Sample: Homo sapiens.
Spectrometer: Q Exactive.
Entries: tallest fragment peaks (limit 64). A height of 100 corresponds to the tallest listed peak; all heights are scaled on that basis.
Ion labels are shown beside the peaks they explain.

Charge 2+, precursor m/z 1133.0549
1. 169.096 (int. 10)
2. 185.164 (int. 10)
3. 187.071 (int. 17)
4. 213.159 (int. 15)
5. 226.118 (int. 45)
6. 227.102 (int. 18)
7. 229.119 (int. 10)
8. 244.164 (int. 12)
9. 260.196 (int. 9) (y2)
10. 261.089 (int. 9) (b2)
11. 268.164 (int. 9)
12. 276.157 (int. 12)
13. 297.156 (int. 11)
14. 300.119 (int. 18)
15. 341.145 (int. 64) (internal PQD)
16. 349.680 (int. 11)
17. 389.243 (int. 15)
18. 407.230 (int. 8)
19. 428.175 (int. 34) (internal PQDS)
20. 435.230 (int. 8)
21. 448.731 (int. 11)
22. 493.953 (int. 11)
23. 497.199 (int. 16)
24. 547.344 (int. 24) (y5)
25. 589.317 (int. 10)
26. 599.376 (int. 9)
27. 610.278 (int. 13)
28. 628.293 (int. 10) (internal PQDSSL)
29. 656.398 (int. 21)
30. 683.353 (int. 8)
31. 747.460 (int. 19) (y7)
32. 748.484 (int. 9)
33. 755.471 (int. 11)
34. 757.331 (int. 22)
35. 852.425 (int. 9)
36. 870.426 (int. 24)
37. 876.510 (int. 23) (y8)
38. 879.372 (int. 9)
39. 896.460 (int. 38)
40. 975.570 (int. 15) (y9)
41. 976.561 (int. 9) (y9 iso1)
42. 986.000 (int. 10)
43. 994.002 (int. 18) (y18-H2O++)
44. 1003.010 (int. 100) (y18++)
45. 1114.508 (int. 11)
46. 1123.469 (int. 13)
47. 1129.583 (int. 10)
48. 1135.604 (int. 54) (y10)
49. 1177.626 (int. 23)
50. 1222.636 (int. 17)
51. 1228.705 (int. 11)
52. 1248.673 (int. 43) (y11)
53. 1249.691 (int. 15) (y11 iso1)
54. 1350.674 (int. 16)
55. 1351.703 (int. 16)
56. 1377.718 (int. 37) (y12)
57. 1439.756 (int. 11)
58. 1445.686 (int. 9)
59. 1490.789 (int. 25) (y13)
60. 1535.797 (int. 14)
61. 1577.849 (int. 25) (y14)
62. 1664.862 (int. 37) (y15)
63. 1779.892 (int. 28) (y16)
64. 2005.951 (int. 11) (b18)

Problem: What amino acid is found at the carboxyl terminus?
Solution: Lysine, written K.

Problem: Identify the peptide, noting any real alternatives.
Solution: MEPQDSSLEIC[+57.0215]VESLSSLLK
Conf.: 99%

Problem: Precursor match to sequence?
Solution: Calculation gives m/z 1133.0531, hence an error of +1.6 ppm.

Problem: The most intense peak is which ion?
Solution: The peak at m/z 1003.010 is y18++: the last 18 residues (PQDSSLEICVESLSSLLK), charge 2+.